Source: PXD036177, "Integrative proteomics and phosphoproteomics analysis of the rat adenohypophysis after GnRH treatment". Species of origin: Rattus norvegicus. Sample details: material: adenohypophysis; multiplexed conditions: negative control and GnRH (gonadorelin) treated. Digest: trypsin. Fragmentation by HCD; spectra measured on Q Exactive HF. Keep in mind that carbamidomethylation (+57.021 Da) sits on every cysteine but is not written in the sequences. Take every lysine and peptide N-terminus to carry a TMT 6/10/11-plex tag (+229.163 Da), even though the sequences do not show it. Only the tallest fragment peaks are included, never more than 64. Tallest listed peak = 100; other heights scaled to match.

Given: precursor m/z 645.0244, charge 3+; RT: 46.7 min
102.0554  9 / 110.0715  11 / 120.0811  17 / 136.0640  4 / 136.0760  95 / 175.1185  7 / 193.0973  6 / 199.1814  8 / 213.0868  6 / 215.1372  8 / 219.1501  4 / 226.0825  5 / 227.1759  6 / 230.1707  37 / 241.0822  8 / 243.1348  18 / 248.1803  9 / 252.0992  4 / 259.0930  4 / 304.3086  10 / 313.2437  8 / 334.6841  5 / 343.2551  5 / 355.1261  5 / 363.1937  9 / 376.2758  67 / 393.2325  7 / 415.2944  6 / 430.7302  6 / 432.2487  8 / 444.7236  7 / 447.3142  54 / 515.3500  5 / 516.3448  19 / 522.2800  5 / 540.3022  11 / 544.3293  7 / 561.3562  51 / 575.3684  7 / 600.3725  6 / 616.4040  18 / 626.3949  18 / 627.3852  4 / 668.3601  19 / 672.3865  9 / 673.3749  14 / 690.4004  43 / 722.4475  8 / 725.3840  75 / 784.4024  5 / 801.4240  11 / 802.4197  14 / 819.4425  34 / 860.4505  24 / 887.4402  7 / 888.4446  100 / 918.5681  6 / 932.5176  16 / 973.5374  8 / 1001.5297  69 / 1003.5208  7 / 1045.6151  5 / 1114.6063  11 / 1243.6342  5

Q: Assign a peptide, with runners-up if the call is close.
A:
* YFQGYLLEENAK (99%)

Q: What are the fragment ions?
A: y1 (376.2758); y2 (447.3142); y3 (561.3562); y4 (690.4004); y5 (819.4425); y6 (932.5176); y7 (1045.6151); b1 (393.2325); b2 (540.3022); b3 (668.3601); b4 (725.3840); b5 (888.4446); b6 (1001.5297); b7 (1114.6063); y3-NH3 (544.3293); y4-H2O (672.3865); y4-NH3 (673.3749); y5-H2O (801.4240); y5-NH3 (802.4197); a5 (860.4505); a6 (973.5374); int LL-CO (199.1814); int LE-CO (215.1372); int LL (227.1759); int EE-H2O (241.0822); int LE (243.1348); int EE (259.0930); imm(E) (102.0554); imm(F) (120.0811); imm(Y) (136.0760); intact tag (230.1707)

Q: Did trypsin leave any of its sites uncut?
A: No, none.

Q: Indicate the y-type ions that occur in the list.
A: y1, y2, y3, y4, y5, y6 and y7.

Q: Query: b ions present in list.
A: b1, b2, b3, b4, b5, b6 and b7.